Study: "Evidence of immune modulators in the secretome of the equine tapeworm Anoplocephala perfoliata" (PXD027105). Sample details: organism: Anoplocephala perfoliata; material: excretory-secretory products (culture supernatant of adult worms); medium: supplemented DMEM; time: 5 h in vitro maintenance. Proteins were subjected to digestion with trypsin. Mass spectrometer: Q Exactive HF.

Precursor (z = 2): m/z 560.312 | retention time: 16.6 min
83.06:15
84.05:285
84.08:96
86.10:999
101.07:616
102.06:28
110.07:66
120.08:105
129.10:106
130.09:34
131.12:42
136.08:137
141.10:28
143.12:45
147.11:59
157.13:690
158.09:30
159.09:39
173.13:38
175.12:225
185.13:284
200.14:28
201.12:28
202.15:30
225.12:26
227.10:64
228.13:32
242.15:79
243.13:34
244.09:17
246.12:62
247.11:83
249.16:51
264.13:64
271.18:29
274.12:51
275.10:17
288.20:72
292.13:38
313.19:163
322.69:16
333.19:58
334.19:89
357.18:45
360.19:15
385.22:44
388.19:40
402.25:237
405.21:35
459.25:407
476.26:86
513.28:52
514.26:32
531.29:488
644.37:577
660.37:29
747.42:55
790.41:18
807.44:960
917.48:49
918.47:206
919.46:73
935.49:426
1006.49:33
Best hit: ALQYIENIR [99%]
PTMs: none; Backbone bonds with an ion: 7 of 8; Neutral mass: 1118.609 Da; Specificity: one end was not made by the enzyme; Order not fixed by the main ion series: A1-L2
Fragment assignments: [(84.05, "immonium E-H2O"), (86.10, "immonium L/I"), (101.07, "immonium Q"), (102.06, "immonium E"), (136.08, "immonium Y"), (157.13, "a2"), (158.09, "y1-NH3"), (175.12, "y1"), (185.13, "b2"), (200.14, "int(NI-CO)"), (225.12, "int(IE-H2O)"), (228.13, "int(NI)"), (242.15, "int(LQ)"), (243.13, "int(IE)"), (244.09, "int(EN)"), (264.13, "int(QY-CO)"), (271.18, "y2-NH3"), (288.20, "y2"), (292.13, "int(QY)"), (313.19, "b3"), (322.69, "y5++"), (357.18, "int(IEN)"), (385.22, "y3-NH3"), (402.25, "y3"), (405.21, "int(LQY)"), (459.25, "y7-H2O++"), (513.28, "y4-H2O"), (514.26, "y4-NH3"), (531.29, "y4"), (644.37, "y5"), (790.41, "y6-NH3"), (807.44, "y6"), (917.48, "y7-H2O"), (918.47, "y7-NH3"), (935.49, "y7")]